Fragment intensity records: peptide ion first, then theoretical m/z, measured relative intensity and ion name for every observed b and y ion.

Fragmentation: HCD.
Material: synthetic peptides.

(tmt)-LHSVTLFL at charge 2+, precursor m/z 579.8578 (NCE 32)
132.1019 | 0.032 (y1+)
279.1703 | 0.419 (y2+)
333.7104 | 0.242 (b4++)
343.2543 | 0.048 (b1+)
384.2343 | 1.000 (b5++)
440.7763 | 0.371 (b6++)
480.3132 | 0.113 (b2+)
514.3105 | 0.081 (b7++)
567.3452 | 0.145 (b3+)
666.4136 | 0.161 (b4+)
767.4613 | 0.306 (b5+)
880.5453 | 0.274 (b6+)
1027.6138 | 0.032 (b7+)

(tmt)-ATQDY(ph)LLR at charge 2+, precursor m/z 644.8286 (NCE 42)
175.1190 | 0.940 (y1+)
288.2030 | 0.120 (y2+)
301.2073 | 0.240 (b1+)
401.2871 | 0.060 (y3+)
402.2550 | 0.140 (b2+)
530.3136 | 0.120 (b3+)
644.3167 | 0.340 (y4+)
645.3405 | 1.000 (b4+)
759.3437 | 0.050 (y5+)
888.3702 | 0.220 (b5+)
988.4500 | 0.060 (y7+)
1001.4542 | 0.080 (b6+)

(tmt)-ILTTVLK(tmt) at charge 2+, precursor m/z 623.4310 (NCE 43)
343.2543 | 1.000 (b1+)
376.2757 | 0.770 (y1+)
456.3383 | 0.470 (b2+)
489.3598 | 0.660 (y2+)
557.3860 | 0.350 (b3+)
588.4282 | 0.310 (y3+)
658.4337 | 0.450 (b4+)
689.4759 | 0.320 (y4+)
757.5021 | 0.220 (b5+)
790.5236 | 0.350 (y5+)
870.5862 | 0.130 (b6+)
903.6076 | 0.350 (y6+)

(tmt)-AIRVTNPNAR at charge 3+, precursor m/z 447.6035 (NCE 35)
175.1190 | 0.444 (y1+)
229.1295 | 0.375 (y4++)
285.6999 | 0.250 (b3++)
301.2073 | 0.222 (b1+)
360.1990 | 0.097 (y3+)
414.2914 | 0.236 (b2+)
442.7794 | 0.931 (b6++)
457.2518 | 1.000 (y4+)
491.3058 | 0.167 (b7++)
548.3273 | 0.681 (b8++)
583.8458 | 0.181 (b9++)
672.3423 | 0.361 (y6+)
771.4108 | 0.236 (y7+)

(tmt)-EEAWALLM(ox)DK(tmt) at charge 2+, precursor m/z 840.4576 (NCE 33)
359.2128 | 0.273 (b1+)
376.2757 | 1.000 (y1+)
488.2554 | 0.364 (b2+)
491.3027 | 0.182 (y2+)
559.2925 | 0.455 (b3+)
638.3381 | 0.091 (y3+)
745.3718 | 0.455 (b4+)
751.4221 | 0.091 (y4+)
816.4089 | 0.545 (b5+)
864.5062 | 0.091 (y5+)
929.4930 | 0.364 (b6+)
935.5433 | 0.091 (y6+)
1042.5770 | 0.182 (b7+)

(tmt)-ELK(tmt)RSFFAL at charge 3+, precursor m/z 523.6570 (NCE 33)
132.1019 | 1.000 (y1+)
203.1390 | 0.931 (y2+)
350.2074 | 0.103 (y3+)
359.2128 | 0.310 (b1+)
415.2810 | 0.310 (b3++)
493.3316 | 0.414 (b4++)
549.3371 | 0.138 (y7++)
605.8791 | 0.655 (y8++)
610.3818 | 0.172 (b6++)
683.9160 | 0.448 (b7++)
719.4346 | 0.414 (b8++)